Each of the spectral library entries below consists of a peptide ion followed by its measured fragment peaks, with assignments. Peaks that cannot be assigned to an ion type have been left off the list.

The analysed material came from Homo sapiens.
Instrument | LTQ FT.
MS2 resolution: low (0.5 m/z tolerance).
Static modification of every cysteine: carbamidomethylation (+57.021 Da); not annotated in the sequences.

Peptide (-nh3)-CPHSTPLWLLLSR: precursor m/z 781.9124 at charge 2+
375.39 5 [y3], 378.16 18 [b3], 379.10 3 [b3 isotope],
465.25 9 [b4], 488.28 6 [y4], 548.29 34 [b5-H2O],
549.46 4 [b5-H2O isotope], 566.28 20 [b5], 567.39 3 [b5 isotope],
601.39 12 [y5], 652.95 10 [y11-H2O^2], 662.06 30 [y11^2],
748.39 3 [a7], 769.45 4 [y6-H2O], 773.15 50 [precursor-H2O^2],
962.34 3 [b8], 997.64 100 [y8], 998.61 37 [y8 isotope],
1075.53 9 [b9], 1098.73 16 [y9], 1099.75 8 [y9 isotope],
1185.76 15 [y10], 1186.82 6 [y10 isotope], 1188.66 10 [b10],
1189.56 4 [b10 isotope], 1301.59 4 [b11]
Estimated probability: 0.99